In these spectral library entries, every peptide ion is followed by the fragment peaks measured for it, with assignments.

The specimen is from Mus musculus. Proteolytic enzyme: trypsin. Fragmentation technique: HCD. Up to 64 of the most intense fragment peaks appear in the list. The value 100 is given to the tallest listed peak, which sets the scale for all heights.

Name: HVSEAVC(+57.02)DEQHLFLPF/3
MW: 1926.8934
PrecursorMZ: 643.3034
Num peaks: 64
101.071 3 immonium Q
102.055 2 immonium E
110.071 49 immonium H
120.081 13 immonium F
129.102 4
133.043 2 immonium C(cam)
136.076 4
138.066 2
147.113 3
164.118 2
166.086 1 y1
173.128 2
175.119 2
201.123 2
209.139 26 a2
211.144 2 LP internal
217.134 1
223.155 1 HL-CO internal
233.165 2
237.134 32 b2
244.093 2
251.150 2 HL internal
263.139 100 y2
276.065 2 C(+57.02)D internal
276.145 1
324.166 3 b3
370.227 1
376.222 3 y3
380.208 2
387.187 1 VSEA internal
413.182 1
453.209 3 b4
524.246 8 b5
533.166 1 C(+57.02)DEQ internal
595.320 1 a6
623.314 7 b6
624.771 2
632.772 14
637.764 4 b11-H2O++
646.769 40 b11++
659.348 1
670.227 2
689.314 7
703.311 30 b12++
762.849 6
767.840 2 b13-H2O++
776.847 14 b13++
783.305 2
833.391 1 b14++
898.373 4 b8
919.347 1
930.374 3
1027.415 4 b9
1056.404 6
1100.482 1
1127.476 1 a10
1137.459 2 b10-H2O
1141.493 2
1155.473 24 b10
1169.488 7
1288.565 2 y10-NH3
1292.531 1 b11
1316.558 10
1429.639 3
P(correct): 99%